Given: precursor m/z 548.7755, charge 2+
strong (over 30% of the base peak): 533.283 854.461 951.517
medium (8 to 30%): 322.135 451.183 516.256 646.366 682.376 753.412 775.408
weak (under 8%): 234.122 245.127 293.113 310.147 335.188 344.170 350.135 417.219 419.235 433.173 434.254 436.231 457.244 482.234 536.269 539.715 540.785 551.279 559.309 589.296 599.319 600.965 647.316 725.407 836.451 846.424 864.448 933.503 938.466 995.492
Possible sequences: {"TGYEIPFNR": "99%"}
Mods: none | Formula: C50H73N13O15 | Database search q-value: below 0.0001
Peaks accounted for: 436.231 -> y3; 533.283 -> y4; 646.366 -> y5; 775.408 -> y6; 938.466 -> y7; 995.492 -> y8; 322.135 -> b3; 451.183 -> b4; 516.256 -> y4-NH3; 433.173 -> b4-H2O; 245.127 -> internal PF; 293.113 -> internal YE; 350.135 -> internal GYE

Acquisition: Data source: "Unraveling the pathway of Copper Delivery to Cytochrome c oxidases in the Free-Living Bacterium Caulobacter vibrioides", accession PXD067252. Sample organism: Caulobacter vibrioides NA1000. Recorded for this sample: strain: NA1000; material: whole cells. Enzyme used for proteolysis: trypsin. Measurements were performed with timsTOF Pro as the instrument.